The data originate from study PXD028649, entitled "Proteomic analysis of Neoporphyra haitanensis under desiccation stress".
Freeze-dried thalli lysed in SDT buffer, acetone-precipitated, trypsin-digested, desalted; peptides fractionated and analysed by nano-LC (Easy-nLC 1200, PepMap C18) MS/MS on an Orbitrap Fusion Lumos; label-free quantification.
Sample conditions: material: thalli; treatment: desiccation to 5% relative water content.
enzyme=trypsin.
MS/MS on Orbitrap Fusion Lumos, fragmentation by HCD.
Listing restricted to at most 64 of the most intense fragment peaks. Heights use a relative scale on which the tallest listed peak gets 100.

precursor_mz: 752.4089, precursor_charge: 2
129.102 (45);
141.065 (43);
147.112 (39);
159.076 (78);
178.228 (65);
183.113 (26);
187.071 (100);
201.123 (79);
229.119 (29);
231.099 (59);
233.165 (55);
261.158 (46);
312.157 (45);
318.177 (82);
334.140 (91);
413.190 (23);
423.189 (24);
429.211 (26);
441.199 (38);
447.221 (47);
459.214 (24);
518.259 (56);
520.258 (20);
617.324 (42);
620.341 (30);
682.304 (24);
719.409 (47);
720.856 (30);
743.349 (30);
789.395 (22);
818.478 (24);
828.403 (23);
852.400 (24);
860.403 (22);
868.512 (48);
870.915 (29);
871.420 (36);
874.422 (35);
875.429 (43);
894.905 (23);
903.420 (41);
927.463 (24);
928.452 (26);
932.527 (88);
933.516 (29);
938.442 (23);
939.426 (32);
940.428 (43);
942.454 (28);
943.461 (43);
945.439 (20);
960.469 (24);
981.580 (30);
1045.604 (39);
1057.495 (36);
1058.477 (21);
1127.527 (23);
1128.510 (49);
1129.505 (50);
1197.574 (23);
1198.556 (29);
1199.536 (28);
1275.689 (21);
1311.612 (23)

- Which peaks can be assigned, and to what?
  147.112	y1
620.341	y6
719.409	y7
818.478	y8
932.527	y9
1045.604	y10
1275.689	y12
229.119	b2
129.102	y1-18
312.157	b3-18
441.199	b4-18
201.123	a2

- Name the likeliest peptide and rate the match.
  EVTEINVVM[Oxidation]AALAK - secure, 99%

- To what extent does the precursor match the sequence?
  The calculated m/z equals 752.4080; accordingly, the error equals +1.2 ppm.

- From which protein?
  Uncharacterized protein (I4F81_003210, A0ACC3BSY8, Pyropia yezoensis), residues 88 to 101.

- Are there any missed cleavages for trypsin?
  There are none.